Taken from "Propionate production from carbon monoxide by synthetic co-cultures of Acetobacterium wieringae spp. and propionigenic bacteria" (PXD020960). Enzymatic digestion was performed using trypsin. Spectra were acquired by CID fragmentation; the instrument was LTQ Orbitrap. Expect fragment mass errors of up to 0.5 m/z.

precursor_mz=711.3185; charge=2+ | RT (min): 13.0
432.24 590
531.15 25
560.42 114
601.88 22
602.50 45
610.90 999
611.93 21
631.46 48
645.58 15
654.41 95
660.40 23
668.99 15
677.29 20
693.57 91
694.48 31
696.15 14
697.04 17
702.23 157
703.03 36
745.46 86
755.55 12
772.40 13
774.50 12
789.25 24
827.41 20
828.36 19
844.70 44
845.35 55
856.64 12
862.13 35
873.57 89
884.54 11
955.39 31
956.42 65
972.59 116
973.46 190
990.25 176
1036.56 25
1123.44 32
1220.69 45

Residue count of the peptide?
Residue count: 12.

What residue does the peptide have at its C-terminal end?
Arginine, i.e. R.

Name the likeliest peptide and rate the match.
1. NSPSYQNAQPC(+57.02)R (almost certain)

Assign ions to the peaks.
610.90 (y10^2+) | 432.24 (y3) | 973.46 (b9-17) | 990.25 (b9) | 702.23 (precursor-18^2+) | 972.59 (b9-18) | 560.42 (y4) | 654.41 (y11^2+) | 873.57 (y7) | 745.46 (y6) | 845.35 (b8-17) | 631.46 (y5) | 1220.69 (y10) | 1123.44 (y9) | 1036.56 (y8) | 531.15 (b5-18) | 660.40 (b6-17) | 601.88 (y10-18^2+) | 677.29 (b6)

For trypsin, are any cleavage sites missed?
None.

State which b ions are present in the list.
b6 and b9.

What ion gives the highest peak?
m/z 610.90: y10^2+, the last 10 residues (PSYQNAQPCR), charge 2+.

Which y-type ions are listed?
y3, y4, y5, y6, y7, y8, y9, y10 and y11.